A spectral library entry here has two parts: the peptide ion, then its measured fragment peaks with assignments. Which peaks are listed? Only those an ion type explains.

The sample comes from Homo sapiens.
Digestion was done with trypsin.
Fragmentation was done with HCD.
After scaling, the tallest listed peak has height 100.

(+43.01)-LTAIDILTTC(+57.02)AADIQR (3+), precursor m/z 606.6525
101.072 / 16 <imm. Q>
129.103 / 100 <a1>
133.044 / 18 <imm. C(cam)>
157.097 / 52 <b1>
157.134 / 15 <internal-AI-CO>
173.092 / 10 <internal-TA>
175.119 / 41 <y1>
185.129 / 5 <internal-AI>
187.144 / 25 <internal-LT-CO>
197.129 / 24 <internal-LT-H2O>
199.181 / 13 <internal-IL-CO>
201.124 / 30 <internal-ID-CO>
215.139 / 41 <internal-LT>
227.176 / 15 <internal-IL>
229.119 / 27 <internal-ID>
240.135 / 51 <b2-H2O>
242.150 / 10 <internal-IQ>
258.146 / 27 <b2>
300.156 / 22 <internal-AID>
303.178 / 14 <y2>
311.172 / 47 <b3-H2O>
328.224 / 23 <internal-ILT>
329.183 / 38 <b3>
342.203 / 15 <internal-IDI>
401.203 / 30 <internal-TAID>
413.240 / 10 <internal-AIDI>
416.262 / 45 <y3>
417.201 / 5 <y7++>
442.268 / 11 <b4>
531.289 / 37 <y4>
539.284 / 13 <b5-H2O>
557.295 / 12 <b5>
602.325 / 55 <y5>
652.372 / 9 <b6-H2O>
673.363 / 78 <y6>
833.393 / 47 <y7>
934.442 / 49 <y8>
1035.490 / 58 <y9>
1148.579 / 21 <y10>
1376.694 / 5 <y12>
Conf.: 0.99